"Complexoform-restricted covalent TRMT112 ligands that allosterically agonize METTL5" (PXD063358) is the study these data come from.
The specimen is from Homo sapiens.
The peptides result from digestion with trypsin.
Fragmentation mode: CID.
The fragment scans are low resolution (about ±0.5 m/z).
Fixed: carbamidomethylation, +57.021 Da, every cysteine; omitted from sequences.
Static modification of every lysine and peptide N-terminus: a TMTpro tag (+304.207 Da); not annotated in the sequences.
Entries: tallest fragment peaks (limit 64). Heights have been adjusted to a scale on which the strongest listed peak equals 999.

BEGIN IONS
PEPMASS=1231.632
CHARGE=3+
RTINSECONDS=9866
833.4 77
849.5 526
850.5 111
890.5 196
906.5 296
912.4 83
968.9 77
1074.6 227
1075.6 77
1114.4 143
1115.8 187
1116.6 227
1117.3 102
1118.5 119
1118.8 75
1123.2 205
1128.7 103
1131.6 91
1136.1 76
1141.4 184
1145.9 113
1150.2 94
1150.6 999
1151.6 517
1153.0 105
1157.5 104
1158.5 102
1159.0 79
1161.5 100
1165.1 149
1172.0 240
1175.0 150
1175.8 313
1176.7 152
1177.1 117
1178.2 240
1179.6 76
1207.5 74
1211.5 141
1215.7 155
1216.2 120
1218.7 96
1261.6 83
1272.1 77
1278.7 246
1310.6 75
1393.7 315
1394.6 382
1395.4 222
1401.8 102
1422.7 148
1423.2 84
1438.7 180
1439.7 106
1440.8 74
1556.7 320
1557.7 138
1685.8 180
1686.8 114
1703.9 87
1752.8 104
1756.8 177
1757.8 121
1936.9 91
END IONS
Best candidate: GPPPPVGPAGSGYSGGLALAEYDQPYGGFLDILR
Conf.: 0.90
Chemical formula: C164[13C]7H255N39[15N]2O50
Calculated monoisotopic mass: 3691.8847 Da
Share of listed intensity explained: 52%
Bond coverage: 16 of 33
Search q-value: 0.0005
Species: Homo sapiens
Precursor neutral mass: 3691.874 Da
Order not shown by the fragments: G1-V6, P8-A9, G12-Y13, S14-L17, P25-Y26, G28-R34
Fragment ions: 833.4 = y7, 849.5 = b6, 850.5 = b6+i, 890.5 = y8, 906.5 = b7, 912.4 = b18^2, 968.9 = b19^2, 1074.6 = b9, 1131.6 = b10, 1150.6 = y10 or b22^2, 1218.7 = b11, 1261.6 = y11-17, 1272.1 = b24^2, 1278.7 = y11, 1310.6 = y25^2, 1393.7 = y12, 1394.6 = y27^2, 1422.7 = y28^2, 1438.7 = b13, 1439.7 = b13+i, 1556.7 = y13, 1557.7 = y13+i, 1685.8 = y14, 1686.8 = y14+i, 1752.8 = b17, 1756.8 = y15, 1757.8 = y15+i, 1936.9 = b19